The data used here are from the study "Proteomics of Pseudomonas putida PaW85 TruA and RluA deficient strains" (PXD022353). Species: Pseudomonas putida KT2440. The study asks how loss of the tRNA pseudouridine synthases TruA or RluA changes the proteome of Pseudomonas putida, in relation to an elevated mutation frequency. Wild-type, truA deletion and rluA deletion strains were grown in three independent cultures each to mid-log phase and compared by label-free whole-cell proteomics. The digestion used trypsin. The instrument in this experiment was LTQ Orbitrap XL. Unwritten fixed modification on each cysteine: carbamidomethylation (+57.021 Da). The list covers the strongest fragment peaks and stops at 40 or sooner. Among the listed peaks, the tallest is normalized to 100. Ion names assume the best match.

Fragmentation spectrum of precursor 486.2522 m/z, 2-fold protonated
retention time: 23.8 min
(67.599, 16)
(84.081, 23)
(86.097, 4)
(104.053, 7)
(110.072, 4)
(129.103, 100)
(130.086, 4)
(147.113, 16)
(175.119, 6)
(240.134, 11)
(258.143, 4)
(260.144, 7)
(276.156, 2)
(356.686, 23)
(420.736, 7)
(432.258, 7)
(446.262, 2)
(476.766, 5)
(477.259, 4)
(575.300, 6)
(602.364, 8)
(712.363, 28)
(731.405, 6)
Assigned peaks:
147.113: y1 +K
276.156: y2 +E
446.262: y4 +AV
575.300: y5 +E
712.363: y6 +H
356.686: y6(2+)
420.736: y7(2+) +K
260.144: b2 +MK
129.103: y1-18
130.086: y1-17
258.143: y2-18
84.081: immonium K-17
104.053: immonium M
110.072: immonium H
Candidate peptides: {"MKHEAVEK": "confident, 99%"}
Explained intensity: 78%
Bonds covered: 6 of 7